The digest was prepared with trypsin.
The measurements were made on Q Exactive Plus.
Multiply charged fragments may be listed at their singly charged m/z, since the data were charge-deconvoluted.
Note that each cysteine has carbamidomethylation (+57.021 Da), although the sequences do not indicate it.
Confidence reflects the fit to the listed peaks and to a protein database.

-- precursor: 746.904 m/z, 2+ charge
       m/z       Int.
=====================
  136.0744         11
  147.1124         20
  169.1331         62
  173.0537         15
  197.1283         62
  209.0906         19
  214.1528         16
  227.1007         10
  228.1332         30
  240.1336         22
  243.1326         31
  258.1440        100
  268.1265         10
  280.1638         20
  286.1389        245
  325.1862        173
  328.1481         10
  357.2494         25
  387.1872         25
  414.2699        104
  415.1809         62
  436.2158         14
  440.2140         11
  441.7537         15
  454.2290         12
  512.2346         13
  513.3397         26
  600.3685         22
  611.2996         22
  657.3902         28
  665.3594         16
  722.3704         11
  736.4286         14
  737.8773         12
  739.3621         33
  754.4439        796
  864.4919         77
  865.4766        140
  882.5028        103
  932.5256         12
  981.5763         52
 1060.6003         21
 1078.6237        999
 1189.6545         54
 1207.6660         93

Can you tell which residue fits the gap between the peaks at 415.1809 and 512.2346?
They sit 97.0537 apart, and that matches proline (P) (residue mass 97.0528).

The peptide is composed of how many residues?
Peptide length = 15 residues.

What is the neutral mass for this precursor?
1491.793 Da, the result of (m/z minus 1.00728) times 2.

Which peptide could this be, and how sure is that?
DGIEPVQPGSVGPLK, probability 99%

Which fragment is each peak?
147.11 -> y1+, 169.13 -> int(PV-CO), 173.05 -> b2+, 197.13 -> int(PV), 209.09 -> int(EP-H2O), 227.10 -> int(EP), 228.13 -> int(VQ), 243.13 -> int(IE), 258.14 -> a3+, 268.13 -> b3-H2O+, 286.14 -> b3+, 325.19 -> int(PVQ), 357.25 -> y3+, 387.19 -> a4+, 414.27 -> y4+, 415.18 -> b4+, 441.75 -> y9++, 454.23 -> int(EPVQ), 512.23 -> b5+, 513.34 -> y5+, 600.37 -> y6+, 611.30 -> b6+, 657.39 -> y7+, 736.43 -> y8-H2O+, 739.36 -> b7+, 754.44 -> y8+, 864.49 -> y9-H2O+, 865.48 -> y9-NH3+, 882.50 -> y9+, 981.58 -> y10+, 1060.60 -> y11-H2O+, 1078.62 -> y11+, 1189.65 -> y12-H2O+, 1207.67 -> y12+

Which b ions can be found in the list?
b2, b3, b4, b5, b6 and b7.

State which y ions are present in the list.
y1, y3, y4, y5, y6, y7, y8, y9, y10, y11 and y12.

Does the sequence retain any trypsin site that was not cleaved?
There are none.